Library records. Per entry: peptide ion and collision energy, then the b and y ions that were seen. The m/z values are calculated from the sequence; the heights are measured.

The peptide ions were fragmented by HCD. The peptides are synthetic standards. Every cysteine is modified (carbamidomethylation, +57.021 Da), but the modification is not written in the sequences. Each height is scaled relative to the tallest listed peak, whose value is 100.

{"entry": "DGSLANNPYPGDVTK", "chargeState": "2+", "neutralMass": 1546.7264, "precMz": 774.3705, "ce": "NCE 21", "peaks": [[876.446, 100, "y8"], [616.330, 89, "y6"], [1104.532, 36, "y10"], [672.295, 29, "b7"], [990.489, 25, "y9"], [932.411, 23, "b9"], [1175.569, 20, "y11"], [444.209, 19, "b5"], [248.160, 11, "y2"], [260.088, 11, "b3"], [644.830, 11, "y12++"], [558.252, 10, "b6"], [373.172, 9, "b4"], [779.393, 7, "y7"], [519.277, 6, "y5"], [347.229, 6, "y3"], [147.113, 6, "y1"], [688.346, 5, "y13++"], [1300.580, 4, "b13"], [588.288, 2, "y11++"], [1401.628, 2, "b14"], [769.348, 2, "b8"], [716.857, 2, "y14++"], [462.256, 2, "y4"], [1201.512, 2, "b12"], [1029.464, 1, "b10"], [552.770, 1, "y10++"], [1288.653, 1, "y12"], [1086.485, 1, "b11"], [495.748, 1, "y9++"]]}

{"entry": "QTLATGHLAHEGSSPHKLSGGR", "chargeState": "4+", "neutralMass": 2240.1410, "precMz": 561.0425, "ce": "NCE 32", "peaks": [[633.658, 100, "y19+++"], [671.352, 70, "y20+++"], [489.278, 63, "y5"], [710.358, 58, "y14++"], [609.978, 58, "y18+++"], [674.839, 38, "y13++"], [557.289, 32, "y16+++"], [617.373, 29, "y6"], [376.194, 29, "y4"], [576.296, 28, "y17+++"], [541.789, 24, "y11++"], [766.900, 21, "y15++"], [450.229, 19, "y13+++"], [426.246, 16, "y8++"], [175.119, 15, "y1"], [606.310, 14, "y12++"], [309.190, 12, "y6++"], [230.114, 12, "b2"], [511.602, 10, "y15+++"], [377.720, 9, "y7++"]]}

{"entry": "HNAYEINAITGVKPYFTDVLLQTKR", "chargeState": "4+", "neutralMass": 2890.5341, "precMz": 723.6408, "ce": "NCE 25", "peaks": [[933.528, 100, "y16++"], [457.212, 68, "b8++"], [645.404, 58, "y5"], [913.416, 54, "b8"], [252.109, 52, "b2"], [740.912, 50, "y12++"], [880.818, 50, "y23+++"], [1018.000, 46, "b18++"], [918.832, 44, "y24+++"], [532.320, 42, "y4"], [883.004, 38, "y15++"], [758.488, 37, "y6"], [421.693, 30, "b7++"], [564.278, 29, "b10++"], [615.252, 28, "b5"], [728.336, 28, "b6"], [842.379, 23, "b7"], [622.688, 23, "y16+++"], [429.282, 23, "y7++"], [990.070, 21, "y17++"], [857.139, 20, "y22+++"], [513.754, 18, "b9++"], [175.119, 18, "y1"], [804.959, 17, "y13++"], [323.206, 17, "y5++"], [379.748, 15, "y6++"], [722.076, 15, "y19+++"], [404.262, 14, "y3"], [1067.534, 13, "b19++"], [537.319, 12, "y9++"], [660.382, 12, "y17+++"], [836.428, 12, "b15++"], [589.005, 11, "y15+++"], [1026.500, 11, "b9"], [706.370, 11, "b13++"], [1025.588, 11, "y18++"], [323.146, 10, "b3"], [684.061, 10, "y18+++"], [692.385, 9, "y11++"], [486.795, 9, "y8++"], [854.493, 8, "y14++"], [1283.638, 8, "b12"], [909.962, 7, "b16++"], [802.785, 7, "y21+++"], [486.210, 7, "b4"], [303.214, 7, "y2"], [642.323, 6, "b12++"], [749.720, 5, "b20+++"], [364.672, 5, "b6++"], [266.664, 4, "y4++"]]}

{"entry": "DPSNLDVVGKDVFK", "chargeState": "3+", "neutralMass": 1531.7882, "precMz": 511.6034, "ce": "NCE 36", "peaks": [[693.393, 100, "y6"], [792.461, 61, "y7"], [147.113, 34, "y1"], [527.246, 33, "b5"], [1006.557, 31, "y9"], [294.181, 28, "y2"], [508.277, 22, "y4"], [396.734, 21, "y7++"], [213.087, 21, "b2"], [891.530, 17, "y8"], [642.273, 16, "b6"], [393.250, 16, "y3"], [503.782, 14, "y9++"], [446.269, 12, "y8++"], [347.200, 12, "y6++"], [300.119, 11, "b3"], [660.862, 11, "y12++"], [636.372, 10, "y5"], [414.162, 9, "b4"], [560.324, 8, "y10++"], [741.341, 6, "b7"], [617.346, 6, "y11++"], [1119.641, 5, "y10"], [513.267, 4, "b10++"], [709.388, 1, "y13++"]]}